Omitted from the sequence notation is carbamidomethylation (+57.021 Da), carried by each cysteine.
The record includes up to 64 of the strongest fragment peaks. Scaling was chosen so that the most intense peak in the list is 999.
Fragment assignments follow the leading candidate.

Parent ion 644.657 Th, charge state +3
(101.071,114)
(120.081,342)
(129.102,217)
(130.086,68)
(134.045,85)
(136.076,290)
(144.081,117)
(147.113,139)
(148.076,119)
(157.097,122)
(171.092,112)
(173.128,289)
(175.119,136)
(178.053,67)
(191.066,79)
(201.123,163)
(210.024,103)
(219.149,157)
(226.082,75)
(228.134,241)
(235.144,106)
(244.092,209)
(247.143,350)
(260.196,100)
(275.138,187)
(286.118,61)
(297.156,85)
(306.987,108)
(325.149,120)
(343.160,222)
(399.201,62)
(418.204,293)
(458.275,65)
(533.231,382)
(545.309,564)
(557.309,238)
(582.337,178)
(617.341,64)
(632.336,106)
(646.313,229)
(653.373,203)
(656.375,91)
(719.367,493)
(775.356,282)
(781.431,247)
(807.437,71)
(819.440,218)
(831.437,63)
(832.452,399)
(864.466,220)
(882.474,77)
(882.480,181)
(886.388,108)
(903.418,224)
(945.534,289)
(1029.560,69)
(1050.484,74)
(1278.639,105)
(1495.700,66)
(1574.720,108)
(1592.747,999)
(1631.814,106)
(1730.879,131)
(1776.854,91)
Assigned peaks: Imm-Q = 101.071; Imm-F = 120.081; y1 = 175.119; GGE-H2O internal = 226.082; GGE internal = 244.092; IN[+0.9840]GG internal = 343.160; y4 = 418.204; y5 = 533.231; b5 = 582.337; y6 = 646.313; b6 = 653.373; y7 = 775.356; b7 = 781.431; b8-H2O = 864.466; b8 = 882.480; y8-NH3 = 886.388; y8 = 903.418; b9 = 1029.560; y9 = 1050.484
Best match: NRPTLAQTFQEIN[+0.9840]GGER, 0.99
Theoretical neutral mass: 1930.9497 Da
Cleavages seen: 10 of 16
Order not fixed by the main ion series: N1-L5, G14-E16

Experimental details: The peptides result from digestion with trypsin. These are deconvoluted peaks, so an ion of higher charge, the precursor included, can appear at its 1+ m/z.